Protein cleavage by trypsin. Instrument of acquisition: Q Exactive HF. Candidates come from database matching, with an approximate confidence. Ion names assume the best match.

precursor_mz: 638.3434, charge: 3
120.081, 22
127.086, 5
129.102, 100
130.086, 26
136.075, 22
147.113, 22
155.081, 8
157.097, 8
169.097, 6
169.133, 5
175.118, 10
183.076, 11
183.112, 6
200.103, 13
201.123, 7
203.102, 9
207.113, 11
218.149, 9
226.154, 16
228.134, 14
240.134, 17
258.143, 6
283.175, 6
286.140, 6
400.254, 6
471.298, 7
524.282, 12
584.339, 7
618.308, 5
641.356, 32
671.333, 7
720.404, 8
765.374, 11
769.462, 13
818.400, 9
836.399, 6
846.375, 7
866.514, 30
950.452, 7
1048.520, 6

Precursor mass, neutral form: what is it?
The m/z less the proton mass (1.00728), all multiplied by 3, is 1912.008 Da.

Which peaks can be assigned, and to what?
y1-H2O (129.102) | y7 (641.356) | y9 (866.514) | y1-NH3 (130.086) | immonium F (120.081) | y1 (147.113) | b3 (228.134) | y8 (769.462) | b6-H2O (524.282) | b8 (818.400) | y6 (584.339) | b7 (671.333) | y4 (400.254) | int GVE (286.140) | int PKG (283.175)

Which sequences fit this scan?
AGVEKGEFTQPKGPSGPVK (confident, 99%)